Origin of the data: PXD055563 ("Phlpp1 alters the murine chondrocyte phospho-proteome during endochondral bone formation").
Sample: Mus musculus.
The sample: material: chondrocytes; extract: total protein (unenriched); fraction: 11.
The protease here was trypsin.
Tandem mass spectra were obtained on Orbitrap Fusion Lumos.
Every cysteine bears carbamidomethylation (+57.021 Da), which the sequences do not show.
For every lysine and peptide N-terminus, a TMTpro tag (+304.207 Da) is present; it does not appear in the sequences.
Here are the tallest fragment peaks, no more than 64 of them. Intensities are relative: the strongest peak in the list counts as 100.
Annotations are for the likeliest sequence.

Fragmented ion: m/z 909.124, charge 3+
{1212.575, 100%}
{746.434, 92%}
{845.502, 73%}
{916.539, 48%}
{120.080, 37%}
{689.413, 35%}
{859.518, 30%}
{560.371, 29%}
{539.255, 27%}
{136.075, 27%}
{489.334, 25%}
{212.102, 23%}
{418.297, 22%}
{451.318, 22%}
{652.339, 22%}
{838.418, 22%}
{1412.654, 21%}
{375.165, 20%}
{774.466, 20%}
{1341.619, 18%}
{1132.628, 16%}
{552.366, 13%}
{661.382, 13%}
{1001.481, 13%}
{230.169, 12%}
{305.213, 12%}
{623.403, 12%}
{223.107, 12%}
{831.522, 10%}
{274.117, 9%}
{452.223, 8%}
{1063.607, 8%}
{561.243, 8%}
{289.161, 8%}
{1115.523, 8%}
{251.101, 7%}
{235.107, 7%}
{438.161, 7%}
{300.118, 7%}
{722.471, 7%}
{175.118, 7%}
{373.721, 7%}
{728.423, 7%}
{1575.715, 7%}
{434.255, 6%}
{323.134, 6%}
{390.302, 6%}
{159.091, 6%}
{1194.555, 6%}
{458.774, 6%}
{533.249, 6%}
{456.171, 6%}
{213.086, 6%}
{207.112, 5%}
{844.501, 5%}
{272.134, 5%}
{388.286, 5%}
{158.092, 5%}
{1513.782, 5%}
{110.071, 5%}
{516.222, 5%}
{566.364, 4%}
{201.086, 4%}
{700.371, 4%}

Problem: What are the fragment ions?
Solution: 120.080: immonium F | 136.075: immonium Y | 158.092: y1-NH3 | 159.091: immonium W | 175.118: y1 | 201.086: internal AE | 207.112: internal FS-CO | 212.102: internal PN | 223.107: internal SY-CO | 235.107: internal FS | 251.101: internal SY | 272.134: y3-NH3 | 289.161: y3 | 305.213: intact tag | 375.165: internal PNY | 390.302: a1 | 418.297: b1 | 452.223: y4 | 489.334: b2 | 539.255: y5 | 560.371: b3 | 561.243: internal PNYW | 652.339: y6 | 689.413: b4 | 728.423: b5-H2O | 746.434: b5 | 831.522: a6 | 838.418: y7 | 859.518: b6 | 916.539: b7 | 1001.481: y8 | 1063.607: b8 | 1115.523: y9 | 1132.628: b9-H2O | 1194.555: y10-H2O | 1212.575: y10 | 1341.619: y11 | 1412.654: y12 | 1513.782: b12 | 1575.715: y13

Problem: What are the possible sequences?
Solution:
- LAAEGLGFSYAEPNYWISYGGR | near certain

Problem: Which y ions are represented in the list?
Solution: y1, y3, y4, y5, y6, y7, y8, y9, y10, y11, y12 and y13.

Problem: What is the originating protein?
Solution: Prolyl 3-hydroxylase 2 (P3h2, Q8CG71), residues 379 to 400.

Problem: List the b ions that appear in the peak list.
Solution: b1, b2, b3, b4, b5, b6, b7, b8 and b12.

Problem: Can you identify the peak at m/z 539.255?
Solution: The ion y5 gives the peak at m/z 539.255; it corresponds to the last 5 residues (SYGGR), charge 1+.